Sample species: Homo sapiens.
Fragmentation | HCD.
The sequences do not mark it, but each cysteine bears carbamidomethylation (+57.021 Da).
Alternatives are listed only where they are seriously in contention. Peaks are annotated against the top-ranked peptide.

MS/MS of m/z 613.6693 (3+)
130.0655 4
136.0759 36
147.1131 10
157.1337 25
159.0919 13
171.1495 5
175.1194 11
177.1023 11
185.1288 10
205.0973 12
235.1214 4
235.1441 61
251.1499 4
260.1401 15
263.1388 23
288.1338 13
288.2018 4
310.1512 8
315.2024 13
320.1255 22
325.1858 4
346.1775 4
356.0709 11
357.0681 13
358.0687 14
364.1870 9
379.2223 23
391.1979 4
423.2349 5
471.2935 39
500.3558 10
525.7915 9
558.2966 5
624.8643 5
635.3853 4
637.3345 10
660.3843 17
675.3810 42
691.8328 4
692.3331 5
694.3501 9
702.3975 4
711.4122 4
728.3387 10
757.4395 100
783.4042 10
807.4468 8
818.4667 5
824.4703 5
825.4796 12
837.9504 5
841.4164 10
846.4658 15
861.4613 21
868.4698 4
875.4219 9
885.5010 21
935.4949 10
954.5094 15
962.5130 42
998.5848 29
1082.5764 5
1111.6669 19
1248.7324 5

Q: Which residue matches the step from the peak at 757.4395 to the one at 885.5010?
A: Difference 128.0615, in line with glutamine (Q) (residue mass 128.0586).

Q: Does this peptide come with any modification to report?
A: Negative.

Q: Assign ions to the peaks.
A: 175.1194 -> y1+, 177.1023 -> a2+, 205.0973 -> b2+, 288.2018 -> y2+, 310.1512 -> internal TAH, 320.1255 -> b3+, 379.2223 -> y6++, 423.2349 -> internal TAHL, 500.3558 -> y4+, 624.8643 -> y10++, 660.3843 -> y5+, 702.3975 -> y12-NH3++, 728.3387 -> b7+, 757.4395 -> y6+, 837.9504 -> y15-NH3++, 841.4164 -> b8+, 846.4658 -> y15++, 868.4698 -> y7-NH3+, 885.5010 -> y7+, 954.5094 -> b9+, 998.5848 -> y8+, 1082.5764 -> b10+, 1111.6669 -> y9+, 1248.7324 -> y10+

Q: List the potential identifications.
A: FGDVTAHLLQPCLVLR (almost certain, 99%)

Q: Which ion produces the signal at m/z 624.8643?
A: Assignment for m/z 624.8643: y10++, i.e. the last 10 residues (HLLQPCLVLR), charge 2+.

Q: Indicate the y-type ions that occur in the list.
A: y1, y2, y4, y5, y6, y7, y8, y9, y10 and y15.